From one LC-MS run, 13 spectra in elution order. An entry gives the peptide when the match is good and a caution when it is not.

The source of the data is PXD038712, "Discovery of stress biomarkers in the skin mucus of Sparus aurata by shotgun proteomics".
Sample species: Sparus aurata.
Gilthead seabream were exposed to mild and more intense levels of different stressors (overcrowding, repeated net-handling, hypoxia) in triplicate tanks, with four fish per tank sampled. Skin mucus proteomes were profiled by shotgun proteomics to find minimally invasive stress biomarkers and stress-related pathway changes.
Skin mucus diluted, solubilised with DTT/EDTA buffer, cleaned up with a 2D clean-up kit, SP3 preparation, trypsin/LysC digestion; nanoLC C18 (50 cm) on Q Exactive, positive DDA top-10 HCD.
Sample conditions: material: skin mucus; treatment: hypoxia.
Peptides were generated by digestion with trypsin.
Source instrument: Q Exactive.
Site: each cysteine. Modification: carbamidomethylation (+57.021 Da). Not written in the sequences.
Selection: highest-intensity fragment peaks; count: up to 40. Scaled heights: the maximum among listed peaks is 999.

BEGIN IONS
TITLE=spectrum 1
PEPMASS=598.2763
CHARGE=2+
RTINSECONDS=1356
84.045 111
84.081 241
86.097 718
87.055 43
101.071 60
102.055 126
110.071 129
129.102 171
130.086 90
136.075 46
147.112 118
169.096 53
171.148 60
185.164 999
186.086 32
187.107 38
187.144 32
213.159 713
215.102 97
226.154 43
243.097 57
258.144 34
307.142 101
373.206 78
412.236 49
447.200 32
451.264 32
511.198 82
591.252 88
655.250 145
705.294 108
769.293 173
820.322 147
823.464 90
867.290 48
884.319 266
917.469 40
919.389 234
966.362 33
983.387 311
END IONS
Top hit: no confident match
Precursor neutral mass: 1194.538 Da

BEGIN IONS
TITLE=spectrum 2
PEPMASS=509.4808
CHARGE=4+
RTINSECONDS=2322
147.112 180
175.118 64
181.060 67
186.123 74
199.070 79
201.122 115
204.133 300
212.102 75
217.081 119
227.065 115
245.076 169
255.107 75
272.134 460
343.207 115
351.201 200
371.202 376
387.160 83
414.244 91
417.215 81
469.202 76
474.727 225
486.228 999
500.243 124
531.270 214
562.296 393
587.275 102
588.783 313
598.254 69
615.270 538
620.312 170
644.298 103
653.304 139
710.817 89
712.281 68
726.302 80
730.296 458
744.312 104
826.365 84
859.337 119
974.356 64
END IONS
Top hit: not identified
Precursor neutral mass: 2033.894 Da

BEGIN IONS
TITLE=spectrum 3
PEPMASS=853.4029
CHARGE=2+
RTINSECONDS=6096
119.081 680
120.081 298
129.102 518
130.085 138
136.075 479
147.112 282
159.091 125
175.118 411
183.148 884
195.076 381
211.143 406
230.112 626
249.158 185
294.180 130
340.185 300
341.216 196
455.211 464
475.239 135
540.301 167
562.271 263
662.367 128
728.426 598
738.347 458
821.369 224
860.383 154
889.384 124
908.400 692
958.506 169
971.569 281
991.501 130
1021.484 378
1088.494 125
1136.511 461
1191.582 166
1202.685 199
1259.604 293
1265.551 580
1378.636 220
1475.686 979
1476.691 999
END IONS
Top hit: unknown
Precursor neutral mass: 1704.791 Da

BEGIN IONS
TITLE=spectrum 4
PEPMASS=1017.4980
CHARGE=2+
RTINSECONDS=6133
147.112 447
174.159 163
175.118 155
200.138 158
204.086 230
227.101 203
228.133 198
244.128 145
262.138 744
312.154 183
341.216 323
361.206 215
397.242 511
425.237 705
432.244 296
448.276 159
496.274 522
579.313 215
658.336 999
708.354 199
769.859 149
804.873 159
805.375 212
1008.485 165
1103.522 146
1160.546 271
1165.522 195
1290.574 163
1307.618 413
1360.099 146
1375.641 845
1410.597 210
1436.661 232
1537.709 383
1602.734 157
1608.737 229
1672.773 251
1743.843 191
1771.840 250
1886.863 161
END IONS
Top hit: unknown
Precursor neutral mass: 2032.981 Da

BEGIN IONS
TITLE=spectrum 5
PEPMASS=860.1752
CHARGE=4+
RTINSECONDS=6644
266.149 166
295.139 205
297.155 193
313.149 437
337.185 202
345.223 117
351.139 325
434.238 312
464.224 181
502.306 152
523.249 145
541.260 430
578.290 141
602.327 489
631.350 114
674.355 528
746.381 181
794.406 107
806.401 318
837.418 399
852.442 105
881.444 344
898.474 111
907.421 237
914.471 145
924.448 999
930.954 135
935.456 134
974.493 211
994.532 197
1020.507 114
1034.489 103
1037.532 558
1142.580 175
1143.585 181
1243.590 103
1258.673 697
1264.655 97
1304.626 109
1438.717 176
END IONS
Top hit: not identified
Precursor neutral mass: 3436.672 Da

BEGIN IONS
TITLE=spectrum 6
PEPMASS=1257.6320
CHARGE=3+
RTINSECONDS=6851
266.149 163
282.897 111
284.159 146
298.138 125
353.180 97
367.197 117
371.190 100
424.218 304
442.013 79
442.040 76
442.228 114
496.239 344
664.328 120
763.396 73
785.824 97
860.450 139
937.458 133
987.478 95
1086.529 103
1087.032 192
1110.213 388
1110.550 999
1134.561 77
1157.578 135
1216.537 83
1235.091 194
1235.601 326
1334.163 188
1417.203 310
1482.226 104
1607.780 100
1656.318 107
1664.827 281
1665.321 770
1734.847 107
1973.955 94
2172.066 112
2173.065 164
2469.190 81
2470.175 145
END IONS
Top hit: VQMTPSQGIPAGAPHVGQPLLEPDDPEADQHNRLR (prob. 0.60); alternatively SPVSAPPTAEPAPVPAEPTPAAPEENRPFSWASVTSK isolated at M+1 (prob. 0.15)
More than one sequence is compatible with the scan.
Precursor neutral mass: 3769.874 Da
Marked peaks, assuming the first:
y10 1235.601
y30++ 1607.780
y31++ 1656.318
b11 1110.550
b28++ 1417.203
internal-PEA 298.138

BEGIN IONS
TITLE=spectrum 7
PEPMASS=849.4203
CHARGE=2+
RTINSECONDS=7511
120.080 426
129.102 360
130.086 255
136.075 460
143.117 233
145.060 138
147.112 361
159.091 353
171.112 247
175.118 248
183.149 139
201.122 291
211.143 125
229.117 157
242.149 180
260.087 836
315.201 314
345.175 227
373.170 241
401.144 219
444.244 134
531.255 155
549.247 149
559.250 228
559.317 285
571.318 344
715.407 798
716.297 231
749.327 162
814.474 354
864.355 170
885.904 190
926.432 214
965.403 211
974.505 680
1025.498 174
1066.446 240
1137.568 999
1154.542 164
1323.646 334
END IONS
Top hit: not identified
Precursor neutral mass: 1696.826 Da

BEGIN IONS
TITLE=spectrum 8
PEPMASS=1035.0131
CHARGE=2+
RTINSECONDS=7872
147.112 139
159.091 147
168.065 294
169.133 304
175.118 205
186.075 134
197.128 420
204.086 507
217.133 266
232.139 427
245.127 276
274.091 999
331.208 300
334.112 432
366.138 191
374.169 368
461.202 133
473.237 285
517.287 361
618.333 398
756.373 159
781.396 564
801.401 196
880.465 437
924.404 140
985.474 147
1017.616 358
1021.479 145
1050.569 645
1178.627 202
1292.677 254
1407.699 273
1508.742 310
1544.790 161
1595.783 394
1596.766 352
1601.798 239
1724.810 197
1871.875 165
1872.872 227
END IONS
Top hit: no peptide assigned
Precursor neutral mass: 2068.012 Da

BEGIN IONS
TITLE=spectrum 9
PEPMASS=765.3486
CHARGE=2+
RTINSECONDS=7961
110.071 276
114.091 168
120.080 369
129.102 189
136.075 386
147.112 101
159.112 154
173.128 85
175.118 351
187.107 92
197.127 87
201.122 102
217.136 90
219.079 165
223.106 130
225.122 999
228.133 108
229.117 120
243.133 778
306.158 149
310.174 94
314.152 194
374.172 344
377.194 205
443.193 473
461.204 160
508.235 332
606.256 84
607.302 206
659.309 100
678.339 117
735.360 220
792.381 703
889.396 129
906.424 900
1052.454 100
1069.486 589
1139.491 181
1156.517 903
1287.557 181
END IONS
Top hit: unidentified
Precursor neutral mass: 1528.683 Da

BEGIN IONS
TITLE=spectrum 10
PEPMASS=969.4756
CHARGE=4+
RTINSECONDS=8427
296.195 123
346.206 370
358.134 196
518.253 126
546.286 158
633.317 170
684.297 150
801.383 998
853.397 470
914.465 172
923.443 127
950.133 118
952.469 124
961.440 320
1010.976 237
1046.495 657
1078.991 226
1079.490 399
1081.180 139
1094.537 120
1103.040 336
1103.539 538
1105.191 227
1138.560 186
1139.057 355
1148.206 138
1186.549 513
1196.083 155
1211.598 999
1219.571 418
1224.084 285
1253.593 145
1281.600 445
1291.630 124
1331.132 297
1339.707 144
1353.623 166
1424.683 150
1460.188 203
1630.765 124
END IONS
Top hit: not identified
Precursor neutral mass: 3873.873 Da

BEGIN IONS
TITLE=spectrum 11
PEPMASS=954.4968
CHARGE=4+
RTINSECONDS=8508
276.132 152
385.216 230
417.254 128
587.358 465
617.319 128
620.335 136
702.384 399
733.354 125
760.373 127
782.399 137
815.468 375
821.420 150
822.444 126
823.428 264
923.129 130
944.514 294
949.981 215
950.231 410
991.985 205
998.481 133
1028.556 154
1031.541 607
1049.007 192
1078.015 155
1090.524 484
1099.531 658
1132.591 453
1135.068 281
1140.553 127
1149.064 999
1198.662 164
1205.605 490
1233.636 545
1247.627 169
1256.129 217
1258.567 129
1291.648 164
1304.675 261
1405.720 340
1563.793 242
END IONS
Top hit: unidentified
Precursor neutral mass: 3813.958 Da

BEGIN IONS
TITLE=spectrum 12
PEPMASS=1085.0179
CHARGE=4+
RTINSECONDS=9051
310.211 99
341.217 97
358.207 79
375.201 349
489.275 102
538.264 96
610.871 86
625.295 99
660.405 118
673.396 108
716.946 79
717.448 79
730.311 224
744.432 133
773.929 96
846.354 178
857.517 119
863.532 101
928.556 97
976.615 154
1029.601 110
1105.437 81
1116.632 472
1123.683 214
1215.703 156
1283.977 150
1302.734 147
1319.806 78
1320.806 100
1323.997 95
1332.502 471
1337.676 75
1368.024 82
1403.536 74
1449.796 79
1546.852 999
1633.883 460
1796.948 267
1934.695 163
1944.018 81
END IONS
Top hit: unassigned
Precursor neutral mass: 4336.042 Da

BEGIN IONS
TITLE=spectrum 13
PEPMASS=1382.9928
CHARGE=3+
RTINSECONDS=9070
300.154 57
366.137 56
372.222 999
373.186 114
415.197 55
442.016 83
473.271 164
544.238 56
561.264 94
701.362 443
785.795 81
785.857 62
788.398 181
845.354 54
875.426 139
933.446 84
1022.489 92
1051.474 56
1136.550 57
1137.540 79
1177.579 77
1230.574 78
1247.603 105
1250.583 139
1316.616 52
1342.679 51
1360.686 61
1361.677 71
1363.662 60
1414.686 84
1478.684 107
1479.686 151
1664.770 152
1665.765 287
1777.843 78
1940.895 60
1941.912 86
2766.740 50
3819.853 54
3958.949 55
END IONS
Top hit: unidentified
Precursor neutral mass: 4145.957 Da